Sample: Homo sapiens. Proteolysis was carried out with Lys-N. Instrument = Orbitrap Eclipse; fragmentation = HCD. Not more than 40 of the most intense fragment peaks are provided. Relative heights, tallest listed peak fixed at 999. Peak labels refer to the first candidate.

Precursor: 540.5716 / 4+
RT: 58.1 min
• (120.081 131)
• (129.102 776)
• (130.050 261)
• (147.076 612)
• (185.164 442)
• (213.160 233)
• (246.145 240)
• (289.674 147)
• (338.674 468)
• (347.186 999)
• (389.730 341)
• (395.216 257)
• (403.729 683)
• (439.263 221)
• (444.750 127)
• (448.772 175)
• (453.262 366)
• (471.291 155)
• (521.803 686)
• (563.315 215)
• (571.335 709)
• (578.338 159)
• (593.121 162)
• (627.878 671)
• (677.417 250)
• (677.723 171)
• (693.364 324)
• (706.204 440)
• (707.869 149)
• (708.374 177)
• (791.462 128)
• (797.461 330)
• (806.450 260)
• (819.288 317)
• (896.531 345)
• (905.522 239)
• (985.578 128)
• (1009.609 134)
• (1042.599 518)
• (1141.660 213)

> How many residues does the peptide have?
The peptide is 20 residues long.

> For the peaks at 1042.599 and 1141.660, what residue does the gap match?
gap=99.061; residue=valine (V); residue mass=99.068

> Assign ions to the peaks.
147.076 y1, 246.145 y2, 471.291 y4, 985.578 y9, 1042.599 y10, 521.803 y10(2+), 1141.660 y11, 571.335 y11(2+), 627.878 y12(2+), 677.417 y13(2+), 791.462 y15(2+), 677.723 y19(3+), 578.338 b5, 289.674 b5(2+), 693.364 b6, 347.186 b6(2+), 806.450 b7, 403.729 b7(2+), 905.522 b8, 453.262 b8(2+), 130.050 y1-NH3, 338.674 b6-NH3(2+), 395.216 b7-NH3(2+), 444.750 b8-NH3(2+), 185.164 internal LV-CO, 213.160 internal LV

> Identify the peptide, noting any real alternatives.
KAQIHDLVLVGGSTRIPKVQ
Assignment confidence: high, 99%

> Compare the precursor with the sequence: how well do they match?
Calculation gives m/z 540.5719, hence an error of -0.6 ppm.

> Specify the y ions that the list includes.
y1, y2, y4, y9, y10, y11, y12, y13, y15 and y19.

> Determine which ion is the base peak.
Ion b6(2+) is the peak at m/z 347.186: the first 6 residues (KAQIHD), charge 2+.